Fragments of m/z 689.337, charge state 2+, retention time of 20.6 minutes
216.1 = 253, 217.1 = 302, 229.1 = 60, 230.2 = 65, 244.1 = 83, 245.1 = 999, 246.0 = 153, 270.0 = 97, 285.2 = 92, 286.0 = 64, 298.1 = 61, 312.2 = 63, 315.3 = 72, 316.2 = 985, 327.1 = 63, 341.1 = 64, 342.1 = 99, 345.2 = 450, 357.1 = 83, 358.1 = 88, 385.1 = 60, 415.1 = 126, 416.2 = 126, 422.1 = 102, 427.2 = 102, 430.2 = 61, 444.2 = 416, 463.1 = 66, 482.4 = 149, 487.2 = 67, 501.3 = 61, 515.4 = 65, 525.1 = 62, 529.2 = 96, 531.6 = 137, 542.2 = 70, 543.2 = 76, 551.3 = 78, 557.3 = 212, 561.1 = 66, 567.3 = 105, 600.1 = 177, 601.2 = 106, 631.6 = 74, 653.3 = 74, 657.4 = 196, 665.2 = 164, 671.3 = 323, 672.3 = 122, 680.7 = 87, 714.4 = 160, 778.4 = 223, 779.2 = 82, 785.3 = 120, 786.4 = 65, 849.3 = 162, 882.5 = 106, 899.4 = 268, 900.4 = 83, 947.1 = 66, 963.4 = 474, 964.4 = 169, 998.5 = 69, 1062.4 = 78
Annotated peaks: 217.1 (a2), 245.1 (b2), 298.1 (b3-H2O), 316.2 (b3), 415.1 (b4), 422.1 (y3), 482.4 (y8 2+), 501.3 (a5), 529.2 (b5), 531.6 (y9 2+), 551.3 (y4), 567.3 (y10 2+), 600.1 (b6), 665.2 (y5), 778.4 (y6), 779.2 (y6 M+1), 849.3 (y7), 963.4 (y8), 964.4 (y8 M+1), 1062.4 (y9)
Suggested sequence: DEAVNALNEM(ox)KK
P(correct): 0.99
PTMs: oxidation on M10 | Calculated monoisotopic mass: 1376.6606 Da | Bonds covered: 8 of 11 | Order not fixed by the main ion series: D1-E2, M10-K12

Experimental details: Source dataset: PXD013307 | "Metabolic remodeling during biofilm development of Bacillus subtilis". Organism: Bacillus subtilis subsp. subtilis NCIB 3610 = ATCC 6051 = DSM 10. The sample: strain: NCIB 3610; material: pellicle biofilm cells; time: 32 h. The digestion used trypsin. Fragmentation was carried out by HCD. Low-resolution MS/MS; allow 0.5 m/z on fragment masses.